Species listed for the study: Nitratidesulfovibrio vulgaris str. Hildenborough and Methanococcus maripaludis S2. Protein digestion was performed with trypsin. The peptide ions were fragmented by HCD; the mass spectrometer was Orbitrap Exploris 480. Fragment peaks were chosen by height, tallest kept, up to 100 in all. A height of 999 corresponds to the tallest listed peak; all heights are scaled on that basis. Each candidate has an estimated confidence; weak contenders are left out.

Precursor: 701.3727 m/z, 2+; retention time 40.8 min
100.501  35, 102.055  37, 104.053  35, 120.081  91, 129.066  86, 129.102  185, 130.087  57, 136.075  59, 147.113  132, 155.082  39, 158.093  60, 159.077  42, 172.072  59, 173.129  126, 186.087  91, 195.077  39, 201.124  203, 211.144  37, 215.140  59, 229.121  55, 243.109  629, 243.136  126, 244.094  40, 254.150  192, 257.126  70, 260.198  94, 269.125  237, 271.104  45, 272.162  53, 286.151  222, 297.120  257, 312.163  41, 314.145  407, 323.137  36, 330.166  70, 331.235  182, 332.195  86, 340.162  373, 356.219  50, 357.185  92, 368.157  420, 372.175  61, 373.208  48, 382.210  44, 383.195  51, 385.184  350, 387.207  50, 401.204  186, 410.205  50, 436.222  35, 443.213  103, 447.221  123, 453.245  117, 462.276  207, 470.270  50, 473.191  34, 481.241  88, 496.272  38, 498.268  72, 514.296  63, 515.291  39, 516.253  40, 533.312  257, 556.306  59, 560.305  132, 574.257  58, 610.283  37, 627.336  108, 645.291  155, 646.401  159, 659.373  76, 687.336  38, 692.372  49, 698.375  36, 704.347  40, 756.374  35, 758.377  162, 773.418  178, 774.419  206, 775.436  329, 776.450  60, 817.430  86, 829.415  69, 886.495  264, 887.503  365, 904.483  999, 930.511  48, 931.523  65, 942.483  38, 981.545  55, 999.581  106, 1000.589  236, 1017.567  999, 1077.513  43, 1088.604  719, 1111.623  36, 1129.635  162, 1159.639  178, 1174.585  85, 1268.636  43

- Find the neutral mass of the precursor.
  1400.731 Da, which is the difference m/z − 1.00728 multiplied by 2.

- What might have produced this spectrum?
  - AGNAAIEEIAMALK (prob. 90%)

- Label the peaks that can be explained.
  - immonium E, 102.055
- immonium M, 104.053
- b(2), 129.066
- y(1)-H2O, 129.102
- y(1)-NH3, 130.087
- y(1), 147.113
- internal NA-CO, 158.093
- internal GN, 172.072
- internal NA, 186.087
- internal IE-CO, 215.140
- b(3), 243.109
- internal IE, 243.136
- internal NAA, 257.126
- y(2), 260.198
- a(4), 286.151
- b(4)-NH3, 297.120
- b(4), 314.145
- y(3), 331.235
- b(5)-NH3, 368.157
- internal IEE, 372.175
- b(5), 385.184
- internal IAMA, 387.207
- internal AIEE, 443.213
- y(4), 462.276
- a(6), 470.270
- b(6)-NH3, 481.241
- b(6), 498.268
- y(5), 533.312
- b(7)-NH3, 610.283
- y(6), 646.401
- precursor-H2O^2, 692.372
- y(7), 775.436
- y(8), 904.483
- y(9), 1017.567
- y(10), 1088.604
- y(11), 1159.639
Another precursor seems to contribute: ASLEILNVLDNAK, charge 2, m/z 700.40; its peaks: b(2) 159.077, b(3) 272.162, y(3) 332.195, b(4) 401.204, y(4) 447.221, y(5) 560.305, y(6) 659.373, y(7) 773.418, y(8) 886.495, y(9) 999.581